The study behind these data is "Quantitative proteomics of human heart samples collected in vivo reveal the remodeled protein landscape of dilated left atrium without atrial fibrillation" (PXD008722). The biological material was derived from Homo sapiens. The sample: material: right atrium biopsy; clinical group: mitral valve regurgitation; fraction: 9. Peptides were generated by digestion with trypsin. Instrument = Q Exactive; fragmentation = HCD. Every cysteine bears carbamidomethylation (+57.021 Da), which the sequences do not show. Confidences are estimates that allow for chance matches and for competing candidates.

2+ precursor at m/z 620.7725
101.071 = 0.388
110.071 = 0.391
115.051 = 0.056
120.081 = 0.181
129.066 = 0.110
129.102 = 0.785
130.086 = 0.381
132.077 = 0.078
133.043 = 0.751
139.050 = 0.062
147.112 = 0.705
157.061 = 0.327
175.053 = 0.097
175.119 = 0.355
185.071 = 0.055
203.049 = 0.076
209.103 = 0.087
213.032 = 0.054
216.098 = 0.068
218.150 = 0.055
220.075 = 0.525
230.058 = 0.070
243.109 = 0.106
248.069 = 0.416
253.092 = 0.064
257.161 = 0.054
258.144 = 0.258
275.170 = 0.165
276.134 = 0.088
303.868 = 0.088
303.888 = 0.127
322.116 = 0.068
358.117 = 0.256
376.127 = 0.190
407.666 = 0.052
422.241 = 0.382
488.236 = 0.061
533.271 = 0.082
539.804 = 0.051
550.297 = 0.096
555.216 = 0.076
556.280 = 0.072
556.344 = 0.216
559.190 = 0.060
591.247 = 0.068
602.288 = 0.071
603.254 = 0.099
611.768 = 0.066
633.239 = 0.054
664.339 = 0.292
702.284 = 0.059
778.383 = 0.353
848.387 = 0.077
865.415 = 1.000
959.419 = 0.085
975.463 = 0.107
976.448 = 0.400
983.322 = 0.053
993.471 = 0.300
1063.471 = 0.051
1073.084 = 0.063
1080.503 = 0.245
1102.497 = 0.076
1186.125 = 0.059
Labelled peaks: y1 = 147.112; y2 = 275.170; y3 = 422.241; y4 = 550.297; y5 = 664.339; y6 = 778.383; y7 = 865.415; y8 = 993.471; y9 = 1080.503; b2 = 248.069; b3 = 376.127; y1-H2O = 129.102; y1-NH3 = 130.086; y2-H2O = 257.161; y2-NH3 = 258.144; y4-NH3 = 533.271; y7-NH3 = 848.387; y8-H2O = 975.463; y8-NH3 = 976.448; y8-H2O++ = 488.236; y9-NH3 = 1063.471; b2-H2O = 230.058; b3-H2O = 358.117; b5-H2O = 559.190; a1 = 133.043; a2 = 220.075; p-H2O++ = 611.768; SQ internal = 216.098; NQ internal = 243.109; QF internal = 276.134; Q immonium = 101.071; F immonium = 120.081
Top candidate: CSQSNNQFQK
Confidence: firm
Next best: none found
PTMs: only the fixed ones | Precursor error: +0.2 ppm | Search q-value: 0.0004 | Taxon: Homo sapiens